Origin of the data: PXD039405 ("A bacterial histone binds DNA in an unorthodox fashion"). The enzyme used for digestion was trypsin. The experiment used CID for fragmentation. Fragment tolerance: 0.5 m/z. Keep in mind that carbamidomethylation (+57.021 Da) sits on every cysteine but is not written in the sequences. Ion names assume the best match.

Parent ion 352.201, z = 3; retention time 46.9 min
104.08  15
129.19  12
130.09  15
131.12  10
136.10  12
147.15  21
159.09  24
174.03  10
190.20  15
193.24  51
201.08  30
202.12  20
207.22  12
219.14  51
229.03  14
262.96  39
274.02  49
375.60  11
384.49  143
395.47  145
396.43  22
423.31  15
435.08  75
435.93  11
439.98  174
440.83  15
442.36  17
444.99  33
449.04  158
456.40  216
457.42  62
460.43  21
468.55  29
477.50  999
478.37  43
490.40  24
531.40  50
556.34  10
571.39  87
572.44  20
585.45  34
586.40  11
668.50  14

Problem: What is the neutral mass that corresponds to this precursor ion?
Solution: With 1.00728 as the proton mass, (m/z − 1.00728) × 3 = 1053.581 Da.

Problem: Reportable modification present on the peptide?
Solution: None to report.

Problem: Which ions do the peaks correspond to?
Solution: 147.15 is y1; 159.09 is b2; 384.49 is y7++; 439.98 is y8-H2O++; 449.04 is y8++; 460.43 is y4; 477.50 is y9++; 531.40 is y5

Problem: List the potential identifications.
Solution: TGEVHALSIK (99%)

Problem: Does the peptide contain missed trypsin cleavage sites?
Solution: No, none.

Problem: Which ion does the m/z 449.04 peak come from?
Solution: m/z 449.04 is identified as y8++, representing the last 8 residues (EVHALSIK), charge 2+.

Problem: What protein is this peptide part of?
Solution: BolA family transcriptional regulator (B9G79_04820, A0A1Z3N644, Bdellovibrio bacteriovorus), residues 62 to 71 (other genes whose proteins hold it: 2).